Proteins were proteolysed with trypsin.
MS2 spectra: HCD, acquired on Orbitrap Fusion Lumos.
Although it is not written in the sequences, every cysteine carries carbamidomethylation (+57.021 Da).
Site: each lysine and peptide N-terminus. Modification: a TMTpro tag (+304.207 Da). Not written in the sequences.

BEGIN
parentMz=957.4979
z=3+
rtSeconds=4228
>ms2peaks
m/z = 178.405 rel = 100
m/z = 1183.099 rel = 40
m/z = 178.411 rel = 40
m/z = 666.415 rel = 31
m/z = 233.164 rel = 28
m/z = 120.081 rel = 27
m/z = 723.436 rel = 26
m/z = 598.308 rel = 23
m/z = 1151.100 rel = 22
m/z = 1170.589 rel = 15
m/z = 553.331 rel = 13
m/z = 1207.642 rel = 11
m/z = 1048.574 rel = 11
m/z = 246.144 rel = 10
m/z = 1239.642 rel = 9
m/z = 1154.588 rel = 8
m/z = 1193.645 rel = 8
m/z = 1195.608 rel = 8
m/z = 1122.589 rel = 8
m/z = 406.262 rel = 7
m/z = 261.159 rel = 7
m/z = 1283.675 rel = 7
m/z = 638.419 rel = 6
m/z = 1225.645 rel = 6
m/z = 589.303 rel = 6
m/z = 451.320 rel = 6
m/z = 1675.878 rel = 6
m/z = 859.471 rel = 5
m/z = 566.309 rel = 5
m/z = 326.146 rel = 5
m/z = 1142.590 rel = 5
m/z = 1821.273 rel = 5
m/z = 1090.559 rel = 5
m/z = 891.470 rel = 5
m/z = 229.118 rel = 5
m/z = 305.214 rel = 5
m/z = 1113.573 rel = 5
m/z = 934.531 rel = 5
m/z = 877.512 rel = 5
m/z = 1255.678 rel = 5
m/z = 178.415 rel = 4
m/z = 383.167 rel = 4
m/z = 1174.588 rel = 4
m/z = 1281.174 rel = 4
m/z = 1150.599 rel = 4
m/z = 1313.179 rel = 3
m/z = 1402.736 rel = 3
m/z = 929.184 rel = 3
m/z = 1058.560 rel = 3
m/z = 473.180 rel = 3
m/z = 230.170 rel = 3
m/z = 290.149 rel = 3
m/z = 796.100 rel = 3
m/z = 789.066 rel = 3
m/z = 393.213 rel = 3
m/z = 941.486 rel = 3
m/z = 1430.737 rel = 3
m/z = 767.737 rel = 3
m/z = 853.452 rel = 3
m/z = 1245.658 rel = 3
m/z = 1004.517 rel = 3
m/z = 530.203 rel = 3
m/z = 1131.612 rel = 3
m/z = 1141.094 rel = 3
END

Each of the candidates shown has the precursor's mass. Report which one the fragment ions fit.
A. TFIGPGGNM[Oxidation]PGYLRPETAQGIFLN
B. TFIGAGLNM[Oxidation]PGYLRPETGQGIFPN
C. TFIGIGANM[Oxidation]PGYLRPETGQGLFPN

Select A (TFIGPGGNM[Oxidation]PGYLRPETAQGIFLN).

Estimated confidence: very strong
Ion assignments:
b20(2+): 1183.099
b3: 666.415
immonium F: 120.081
b4: 723.436
b2: 553.331
b8: 1048.574
y2: 246.144
b21(2+): 1239.642
b19(2+): 1154.588
b9: 1195.608
b1: 406.262
a3: 638.419
y15: 1675.878
int PGGN: 326.146
b18(2+): 1090.559
b14(2+): 891.470
y2-17: 229.118
tag ion: 305.214
b7: 934.531
b6: 877.512
b20-17(2+): 1174.588
b22(2+): 1313.179
int PGGNM[Oxidation]: 473.180
y3: 393.213
y11: 1245.658
b16(2+): 1004.517
b9-64: 1131.612